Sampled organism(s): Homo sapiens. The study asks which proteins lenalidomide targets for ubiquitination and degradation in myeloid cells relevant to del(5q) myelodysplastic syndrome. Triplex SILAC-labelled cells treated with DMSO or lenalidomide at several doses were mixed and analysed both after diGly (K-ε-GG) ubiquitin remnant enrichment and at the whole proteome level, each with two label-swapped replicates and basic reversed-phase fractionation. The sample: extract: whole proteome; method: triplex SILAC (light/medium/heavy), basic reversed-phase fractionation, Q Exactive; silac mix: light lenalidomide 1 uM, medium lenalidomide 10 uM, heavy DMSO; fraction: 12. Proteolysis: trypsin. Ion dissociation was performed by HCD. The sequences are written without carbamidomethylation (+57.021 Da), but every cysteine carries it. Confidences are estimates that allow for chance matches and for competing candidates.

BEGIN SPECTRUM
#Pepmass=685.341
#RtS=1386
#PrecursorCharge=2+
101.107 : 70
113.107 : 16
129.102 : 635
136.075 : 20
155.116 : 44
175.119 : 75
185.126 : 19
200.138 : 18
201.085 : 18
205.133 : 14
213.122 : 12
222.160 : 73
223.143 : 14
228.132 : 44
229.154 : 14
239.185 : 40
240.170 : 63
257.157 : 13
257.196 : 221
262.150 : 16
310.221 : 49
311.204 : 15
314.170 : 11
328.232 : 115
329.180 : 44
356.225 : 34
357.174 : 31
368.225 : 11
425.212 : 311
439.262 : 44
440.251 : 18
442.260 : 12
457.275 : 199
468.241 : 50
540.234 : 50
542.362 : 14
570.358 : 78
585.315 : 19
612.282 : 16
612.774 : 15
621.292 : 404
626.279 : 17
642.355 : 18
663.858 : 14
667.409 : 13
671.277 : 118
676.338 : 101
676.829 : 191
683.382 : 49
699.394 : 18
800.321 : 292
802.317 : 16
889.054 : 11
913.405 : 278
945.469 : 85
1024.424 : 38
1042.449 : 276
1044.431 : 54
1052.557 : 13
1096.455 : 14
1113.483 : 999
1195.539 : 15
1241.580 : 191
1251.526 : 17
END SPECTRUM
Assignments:
175.119  y1
262.150  y2
425.212  y3
540.234  y4
671.277  y5
800.321  y6
913.405  y7
1042.449  y8
1113.483  y9
1241.580  y10
621.292  y10++
257.196  b2
328.232  b3
457.275  b4
570.358  b5
699.394  b6
945.469  b8
1096.455  y9-NH3
612.282  y10-H2O++
612.774  y10-NH3++
239.185  b2-H2O
240.170  b2-NH3
310.221  b3-H2O
311.204  b3-NH3
439.262  b4-H2O
440.251  b4-NH3
101.107  a1
542.362  a5
676.338  precursor-H2O++
676.829  precursor-NH3++
200.138  internal KA
201.085  internal AE
314.170  internal AEI
329.180  internal KAE
136.075  immonium Y
Interpretation: KKAEIEMDYSR
Est. probability: 99%
Not ruled out: n/a
Mods: none
Formula: C58H96N16O20S
Precursor neutral mass: 1368.667 Da
Order not shown by the fragments: none